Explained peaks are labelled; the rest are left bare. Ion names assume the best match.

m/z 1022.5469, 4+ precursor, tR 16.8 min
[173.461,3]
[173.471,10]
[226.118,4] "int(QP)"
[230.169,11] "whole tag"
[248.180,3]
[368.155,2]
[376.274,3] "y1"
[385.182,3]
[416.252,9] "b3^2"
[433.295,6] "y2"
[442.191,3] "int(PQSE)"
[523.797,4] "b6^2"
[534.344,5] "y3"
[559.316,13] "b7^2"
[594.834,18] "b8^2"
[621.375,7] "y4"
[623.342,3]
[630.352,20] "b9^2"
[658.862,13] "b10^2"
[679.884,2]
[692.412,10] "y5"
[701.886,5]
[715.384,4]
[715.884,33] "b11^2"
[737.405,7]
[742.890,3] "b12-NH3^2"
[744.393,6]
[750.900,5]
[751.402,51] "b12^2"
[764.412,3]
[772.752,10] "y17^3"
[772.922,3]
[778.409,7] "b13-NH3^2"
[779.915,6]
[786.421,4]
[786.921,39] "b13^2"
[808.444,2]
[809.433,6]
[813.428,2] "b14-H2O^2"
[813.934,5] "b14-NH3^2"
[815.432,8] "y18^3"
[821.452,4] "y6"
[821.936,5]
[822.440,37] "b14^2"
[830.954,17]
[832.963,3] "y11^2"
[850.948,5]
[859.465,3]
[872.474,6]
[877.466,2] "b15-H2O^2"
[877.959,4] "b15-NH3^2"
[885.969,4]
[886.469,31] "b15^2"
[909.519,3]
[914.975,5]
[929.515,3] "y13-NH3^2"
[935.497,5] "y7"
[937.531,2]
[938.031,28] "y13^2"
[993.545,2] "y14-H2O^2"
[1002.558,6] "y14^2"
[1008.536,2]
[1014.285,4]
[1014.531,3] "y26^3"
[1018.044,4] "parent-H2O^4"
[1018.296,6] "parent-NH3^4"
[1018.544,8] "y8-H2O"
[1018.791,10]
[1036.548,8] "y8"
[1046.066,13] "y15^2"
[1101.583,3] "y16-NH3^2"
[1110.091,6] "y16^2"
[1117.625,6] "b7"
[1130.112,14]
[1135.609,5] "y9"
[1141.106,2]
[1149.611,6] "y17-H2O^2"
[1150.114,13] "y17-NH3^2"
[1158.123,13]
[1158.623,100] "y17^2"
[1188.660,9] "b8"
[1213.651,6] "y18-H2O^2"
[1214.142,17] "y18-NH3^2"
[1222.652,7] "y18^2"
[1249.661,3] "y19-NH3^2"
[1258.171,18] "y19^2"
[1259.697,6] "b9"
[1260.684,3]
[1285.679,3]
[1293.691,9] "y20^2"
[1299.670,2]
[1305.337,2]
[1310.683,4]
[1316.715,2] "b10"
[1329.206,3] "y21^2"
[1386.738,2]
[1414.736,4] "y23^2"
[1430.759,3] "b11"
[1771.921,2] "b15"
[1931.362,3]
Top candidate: (tmt)-K(tmt)EDSGAAAAGNAAAQPQSEPLK(tmt)D(cam)VTNEASTGK(tmt) 0.80; alternatively (tmt)-K(tmt)EDSGAAAAGNAAAQPQSE(cam)PLK(tmt)DVTNEASTGK(tmt) 0.05

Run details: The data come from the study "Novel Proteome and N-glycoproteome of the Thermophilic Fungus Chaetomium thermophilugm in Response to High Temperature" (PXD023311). Source organism: Thermochaetoides thermophila. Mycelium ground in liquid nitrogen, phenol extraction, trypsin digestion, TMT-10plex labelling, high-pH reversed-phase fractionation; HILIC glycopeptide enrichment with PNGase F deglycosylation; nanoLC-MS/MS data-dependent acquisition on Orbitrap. Experimental condition: strain: CGMCC 3.17990; material: mycelium; medium: CCM medium; time: 3 days growth; temperature: 30, 50 and 55 °C mixed in one TMT set; fraction: 12. Digestion: trypsin. Instrument: Q Exactive Plus (fragmentation by HCD).